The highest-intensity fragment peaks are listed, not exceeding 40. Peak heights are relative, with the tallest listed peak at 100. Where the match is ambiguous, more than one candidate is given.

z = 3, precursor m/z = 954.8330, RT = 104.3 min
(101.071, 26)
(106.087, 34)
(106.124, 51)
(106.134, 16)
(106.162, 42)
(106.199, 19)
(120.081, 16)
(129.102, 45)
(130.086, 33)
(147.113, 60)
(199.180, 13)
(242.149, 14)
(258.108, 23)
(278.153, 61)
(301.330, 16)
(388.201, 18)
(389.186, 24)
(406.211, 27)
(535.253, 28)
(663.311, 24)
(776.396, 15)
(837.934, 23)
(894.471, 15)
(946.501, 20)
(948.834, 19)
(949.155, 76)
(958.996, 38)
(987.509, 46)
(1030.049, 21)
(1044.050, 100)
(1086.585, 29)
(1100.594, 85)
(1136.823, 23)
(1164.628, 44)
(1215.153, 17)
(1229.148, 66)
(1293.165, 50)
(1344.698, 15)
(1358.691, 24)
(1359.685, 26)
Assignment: RVTMILQSPSFREELEGLIQEQMK (confidence 90%)
Mods: none
Elemental formula: C124H208N34O39S2
Calculated mass: 2861.4779 Da
Backbone bonds with an ion: 10 of 23
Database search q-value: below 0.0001
Protein match: Beta-adducin (Add2, Q9QYB8)
Protein's organism: Mus musculus
Measured neutral mass: 2861.477 Da
Annotation: 101.071 = immonium Q | 120.081 = b2-NH3(2+) | 129.102 = y1-H2O | 130.086 = y1-NH3 | 147.113 = y1 | 242.149 = internal LQ | 258.108 = internal QE | 278.153 = y2 | 388.201 = y3-H2O | 389.186 = y3-NH3 | 406.211 = y3 | 535.253 = y4 | 663.311 = y5 | 776.396 = y6 | 837.934 = b14(2+) | 894.471 = b15(2+) | 946.501 = y8 | 948.834 = p-H2O(3+) | 949.155 = p-NH3(3+) | 958.996 = b16(2+) | 987.509 = b17(2+) | 1044.050 = b18(2+) | 1100.594 = b19(2+) | 1164.628 = b20(2+) | 1229.148 = b21(2+) | 1293.165 = b22(2+) | 1344.698 = y23-H2O(2+) | 1358.691 = b23(2+)

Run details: organism=Mus musculus. Experimental condition: strain: C57BL/10J; extract: SDS lysate, MED FASP LysC and trypsin digest. Proteins were subjected to digestion with trypsin. MS/MS on Q Exactive HF, fragmentation by HCD.